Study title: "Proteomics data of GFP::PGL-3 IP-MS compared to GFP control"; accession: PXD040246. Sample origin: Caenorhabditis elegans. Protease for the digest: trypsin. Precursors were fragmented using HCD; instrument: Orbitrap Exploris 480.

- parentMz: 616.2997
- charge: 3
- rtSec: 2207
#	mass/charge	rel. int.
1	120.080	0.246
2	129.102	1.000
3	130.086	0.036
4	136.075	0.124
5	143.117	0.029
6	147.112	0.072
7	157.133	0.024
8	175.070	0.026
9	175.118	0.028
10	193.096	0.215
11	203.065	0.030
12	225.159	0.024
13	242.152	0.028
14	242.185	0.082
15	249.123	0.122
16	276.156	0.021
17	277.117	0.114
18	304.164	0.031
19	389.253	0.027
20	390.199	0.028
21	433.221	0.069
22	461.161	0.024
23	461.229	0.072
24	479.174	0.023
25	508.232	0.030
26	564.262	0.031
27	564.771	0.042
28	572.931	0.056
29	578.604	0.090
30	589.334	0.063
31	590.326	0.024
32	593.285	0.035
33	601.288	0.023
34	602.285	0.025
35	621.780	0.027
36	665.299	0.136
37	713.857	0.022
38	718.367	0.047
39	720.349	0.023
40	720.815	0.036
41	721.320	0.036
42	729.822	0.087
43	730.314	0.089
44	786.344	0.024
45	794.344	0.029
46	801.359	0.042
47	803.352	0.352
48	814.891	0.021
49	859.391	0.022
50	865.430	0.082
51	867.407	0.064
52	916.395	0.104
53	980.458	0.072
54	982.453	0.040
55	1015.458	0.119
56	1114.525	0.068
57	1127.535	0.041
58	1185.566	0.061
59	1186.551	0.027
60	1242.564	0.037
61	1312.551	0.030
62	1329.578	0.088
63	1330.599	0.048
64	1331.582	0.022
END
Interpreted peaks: 120.080: F immonium | 129.102: y1-H2O | 130.086: y1-NH3 | 147.112: y1 | 175.070: internal-SD-CO | 203.065: internal-SD | 225.159: b2-NH3 | 242.185: b2 | 249.123: internal-FE-CO | 276.156: y2 | 277.117: internal-FE | 389.253: b3 | 390.199: y3 | 433.221: y7 2+ | 461.229: y4 | 479.174: internal-FESD | 564.262: y9 2+ | 578.604: y14 3+ | 589.334: y5 | 621.780: y10 2+ | 665.299: y11 2+ | 718.367: y6 | 720.349: b6 | 720.815: y12-H2O 2+ | 721.320: y12-NH3 2+ | 729.822: y12 2+ | 794.344: y13-H2O 2+ | 803.352: y13 2+ | 865.430: y7 | 867.407: y14 2+ | 980.458: y8 | 982.453: b8 | 1127.535: y9 | 1242.564: y10 | 1312.551: y11-NH3 | 1329.578: y11
Call: LKFESDFDFEKANEK
Estimated probability: 99%
Runners-up: none in contention
PTMs: none; Chemical formula: C84H123N19O28; Theoretical neutral mass: 1845.8785 Da; Protein match: Protein LSM14 homolog car-1 (car-1, Q9XW17); Residues the ladder does not order: none